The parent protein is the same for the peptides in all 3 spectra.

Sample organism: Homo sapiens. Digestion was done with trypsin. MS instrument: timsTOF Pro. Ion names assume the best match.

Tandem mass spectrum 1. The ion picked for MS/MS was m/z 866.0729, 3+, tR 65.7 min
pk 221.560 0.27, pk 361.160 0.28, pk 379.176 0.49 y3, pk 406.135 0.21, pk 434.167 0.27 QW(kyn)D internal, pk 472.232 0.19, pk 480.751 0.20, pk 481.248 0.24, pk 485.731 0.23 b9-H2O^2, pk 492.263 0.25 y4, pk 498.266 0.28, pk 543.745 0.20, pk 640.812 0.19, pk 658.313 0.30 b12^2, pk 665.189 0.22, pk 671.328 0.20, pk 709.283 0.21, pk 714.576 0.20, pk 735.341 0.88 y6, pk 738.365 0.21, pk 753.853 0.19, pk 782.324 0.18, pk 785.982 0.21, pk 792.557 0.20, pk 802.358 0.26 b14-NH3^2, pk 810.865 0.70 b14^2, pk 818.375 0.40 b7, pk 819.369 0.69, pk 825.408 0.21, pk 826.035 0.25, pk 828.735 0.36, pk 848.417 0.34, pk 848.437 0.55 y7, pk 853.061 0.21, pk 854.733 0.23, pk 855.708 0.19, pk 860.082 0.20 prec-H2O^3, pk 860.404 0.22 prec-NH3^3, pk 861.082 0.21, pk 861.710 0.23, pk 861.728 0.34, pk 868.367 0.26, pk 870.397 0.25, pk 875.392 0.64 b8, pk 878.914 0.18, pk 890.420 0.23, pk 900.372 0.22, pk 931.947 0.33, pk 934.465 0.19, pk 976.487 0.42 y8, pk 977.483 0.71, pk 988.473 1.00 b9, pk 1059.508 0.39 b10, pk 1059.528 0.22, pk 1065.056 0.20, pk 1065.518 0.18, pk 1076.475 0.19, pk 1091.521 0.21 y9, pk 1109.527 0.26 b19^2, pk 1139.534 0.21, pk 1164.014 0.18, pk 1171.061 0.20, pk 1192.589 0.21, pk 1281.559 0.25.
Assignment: YTEHSTVGLAQQW(kyn)DQLDQLGM(ox)R
Match confidence: 0.90

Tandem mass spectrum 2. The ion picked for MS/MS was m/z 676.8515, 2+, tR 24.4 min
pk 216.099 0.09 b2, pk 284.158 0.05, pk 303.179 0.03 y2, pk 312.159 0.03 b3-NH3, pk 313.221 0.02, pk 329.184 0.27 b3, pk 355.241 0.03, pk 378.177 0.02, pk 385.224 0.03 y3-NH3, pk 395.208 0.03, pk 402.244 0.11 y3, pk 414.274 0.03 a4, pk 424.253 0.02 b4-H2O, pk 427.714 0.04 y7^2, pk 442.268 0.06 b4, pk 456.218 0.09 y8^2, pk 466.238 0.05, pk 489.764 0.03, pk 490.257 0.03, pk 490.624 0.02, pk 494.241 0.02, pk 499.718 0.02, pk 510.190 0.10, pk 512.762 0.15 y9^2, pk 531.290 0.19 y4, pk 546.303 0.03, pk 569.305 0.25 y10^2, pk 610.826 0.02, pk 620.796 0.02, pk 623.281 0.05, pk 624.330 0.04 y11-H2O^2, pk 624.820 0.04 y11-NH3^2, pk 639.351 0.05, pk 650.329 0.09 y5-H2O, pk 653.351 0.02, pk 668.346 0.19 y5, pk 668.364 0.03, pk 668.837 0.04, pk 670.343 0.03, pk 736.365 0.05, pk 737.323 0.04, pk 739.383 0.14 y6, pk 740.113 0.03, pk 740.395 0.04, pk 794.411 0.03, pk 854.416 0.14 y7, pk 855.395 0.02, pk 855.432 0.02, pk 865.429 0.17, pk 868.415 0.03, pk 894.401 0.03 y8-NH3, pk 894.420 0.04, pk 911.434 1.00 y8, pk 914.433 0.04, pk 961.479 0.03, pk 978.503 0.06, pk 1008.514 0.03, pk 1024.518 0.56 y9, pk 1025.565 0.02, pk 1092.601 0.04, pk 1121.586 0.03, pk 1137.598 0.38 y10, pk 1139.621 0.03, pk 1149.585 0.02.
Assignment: SQLLGS(fo)AHEVQR
Match confidence: 0.90

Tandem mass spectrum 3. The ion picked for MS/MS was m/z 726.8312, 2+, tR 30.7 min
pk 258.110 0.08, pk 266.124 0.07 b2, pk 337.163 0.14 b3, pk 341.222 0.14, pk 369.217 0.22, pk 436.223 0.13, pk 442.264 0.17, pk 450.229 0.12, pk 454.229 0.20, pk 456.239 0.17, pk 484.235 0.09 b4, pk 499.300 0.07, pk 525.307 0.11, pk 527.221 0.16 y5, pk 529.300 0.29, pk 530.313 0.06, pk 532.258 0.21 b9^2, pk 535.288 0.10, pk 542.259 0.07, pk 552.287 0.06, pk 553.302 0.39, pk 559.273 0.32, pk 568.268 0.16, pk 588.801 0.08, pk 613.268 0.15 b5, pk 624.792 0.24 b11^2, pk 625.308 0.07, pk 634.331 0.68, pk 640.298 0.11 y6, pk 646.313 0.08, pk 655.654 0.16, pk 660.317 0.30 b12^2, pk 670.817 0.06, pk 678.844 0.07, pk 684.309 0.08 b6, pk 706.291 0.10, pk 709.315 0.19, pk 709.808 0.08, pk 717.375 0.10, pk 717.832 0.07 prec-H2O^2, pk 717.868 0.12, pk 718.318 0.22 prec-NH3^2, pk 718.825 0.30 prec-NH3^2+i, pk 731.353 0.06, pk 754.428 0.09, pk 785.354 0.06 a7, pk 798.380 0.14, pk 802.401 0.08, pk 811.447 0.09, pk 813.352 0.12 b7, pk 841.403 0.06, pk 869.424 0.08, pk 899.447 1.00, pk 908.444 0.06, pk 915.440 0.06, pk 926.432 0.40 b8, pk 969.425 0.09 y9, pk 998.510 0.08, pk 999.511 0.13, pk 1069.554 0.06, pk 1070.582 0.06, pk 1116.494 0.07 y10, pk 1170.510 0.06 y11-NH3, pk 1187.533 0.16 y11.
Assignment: HQAFEAELHANAD
Match confidence: 0.99

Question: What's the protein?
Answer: Spectrin alpha chain, non-erythrocytic 1 (SPTAN1, Q13813).